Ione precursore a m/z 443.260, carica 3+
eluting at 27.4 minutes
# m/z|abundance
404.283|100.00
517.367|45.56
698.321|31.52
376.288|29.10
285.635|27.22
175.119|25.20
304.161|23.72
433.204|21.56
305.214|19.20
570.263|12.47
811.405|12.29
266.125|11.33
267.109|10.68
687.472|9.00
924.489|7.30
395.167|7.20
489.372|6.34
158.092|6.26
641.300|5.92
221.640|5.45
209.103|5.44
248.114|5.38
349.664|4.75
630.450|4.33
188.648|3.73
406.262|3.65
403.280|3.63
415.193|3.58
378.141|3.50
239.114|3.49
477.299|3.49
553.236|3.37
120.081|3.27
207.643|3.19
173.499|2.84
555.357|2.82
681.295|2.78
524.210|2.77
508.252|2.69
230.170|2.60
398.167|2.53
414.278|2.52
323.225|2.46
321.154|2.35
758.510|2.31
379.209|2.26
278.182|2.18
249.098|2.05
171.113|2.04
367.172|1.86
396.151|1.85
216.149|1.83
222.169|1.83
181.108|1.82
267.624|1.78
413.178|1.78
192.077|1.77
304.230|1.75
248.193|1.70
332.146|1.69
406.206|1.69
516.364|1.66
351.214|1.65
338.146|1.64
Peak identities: y1 at 175.119, y2 at 304.161, y3 at 433.204, y4 at 570.263, y4²⁺ at 285.635, y5 at 641.300, y5²⁺ at 321.154, y6 at 698.321, y6²⁺ at 349.664, y7 at 811.405, y7²⁺ at 406.206, y8 at 924.489, b1 at 404.283, b2 at 517.367, b3 at 630.450, b4 at 687.472, b5 at 758.510, y1-NH3 at 158.092, y3-H2O at 415.193, y4-NH3 at 553.236, y6-NH3 at 681.295, a1 at 376.288, a2 at 489.372, int LG at 171.113, int AH-CO at 181.108, int AH at 209.103, int HE-CO at 239.114, int HE-H2O at 249.098, int GAH at 266.125, int HE at 267.109, int AHE at 338.146, int HEE-H2O at 378.141, int LGAH at 379.209, int GAHE at 395.167, int HEE at 396.151, tag ion at 305.214
ID: [TMTpro]-VILGAHEER, probability 0.99
Chemical formula: C52[13C]7H99N15[15N]2O17
Intensity explained: 86%
Order not fixed by the main ion series: none

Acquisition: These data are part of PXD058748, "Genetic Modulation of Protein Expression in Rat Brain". Organism of origin: Rattus norvegicus. Sample conditions: material: whole brain. The protease here was trypsin. Instrument: Orbitrap Fusion (fragmentation by HCD).